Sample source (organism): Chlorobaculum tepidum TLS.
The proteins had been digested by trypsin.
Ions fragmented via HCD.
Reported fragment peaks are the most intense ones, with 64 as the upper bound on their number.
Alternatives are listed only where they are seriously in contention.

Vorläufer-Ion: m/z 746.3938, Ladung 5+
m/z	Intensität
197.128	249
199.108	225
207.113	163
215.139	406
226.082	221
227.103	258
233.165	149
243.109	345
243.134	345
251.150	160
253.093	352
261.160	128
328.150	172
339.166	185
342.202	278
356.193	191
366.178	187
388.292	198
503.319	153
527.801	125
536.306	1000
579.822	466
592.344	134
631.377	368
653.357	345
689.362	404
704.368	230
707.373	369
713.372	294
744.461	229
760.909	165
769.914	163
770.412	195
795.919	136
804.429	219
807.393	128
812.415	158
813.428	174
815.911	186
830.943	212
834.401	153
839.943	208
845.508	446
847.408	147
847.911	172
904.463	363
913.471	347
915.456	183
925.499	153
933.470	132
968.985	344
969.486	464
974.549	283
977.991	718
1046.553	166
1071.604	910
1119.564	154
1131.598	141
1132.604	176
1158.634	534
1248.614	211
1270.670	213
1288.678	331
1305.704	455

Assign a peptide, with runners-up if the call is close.
ELVIHDPEILEHISAEEINQLFSPETIQDKLK (confident)

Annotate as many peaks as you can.
199.108 [internal-PE-CO], 215.139 [a2], 227.103 [internal-PE], 233.165 [internal-LF-CO], 243.109 [internal-NQ], 243.134 [b2], 251.150 [internal-IH], 253.093 [internal-HD], 261.160 [internal-LF], 328.150 [internal-PET], 342.202 [b3], 356.193 [internal-INQ], 366.178 [internal-IHD], 388.292 [y3], 503.319 [y4], 536.306 [y9^2+], 579.822 [y10^2+], 592.344 [b5], 631.377 [y5], 653.357 [y11^2+], 689.362 [b6-H2O], 704.368 [b12-H2O^2+], 707.373 [b6], 713.372 [b12^2+], 744.461 [y6], 760.909 [b13-H2O^2+], 769.914 [b13^2+], 770.412 [b13^2+ isotope], 804.429 [b7], 813.428 [b14^2+], 830.943 [y14^2+], 839.943 [b15-H2O^2+], 845.508 [y7], 904.463 [b16-H2O^2+], 913.471 [b16^2+], 915.456 [b8-H2O], 933.470 [b8], 968.985 [b17-H2O^2+], 969.486 [b17-H2O^2+ isotope], 974.549 [y8], 977.991 [b17^2+], 1046.553 [b9], 1071.604 [y9], 1158.634 [y10], 1270.670 [b11-H2O], 1288.678 [b11], 1305.704 [y11]

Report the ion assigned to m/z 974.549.
The ion y8 accounts for m/z 974.549: the last 8 residues (ETIQDKLK), charge 1+.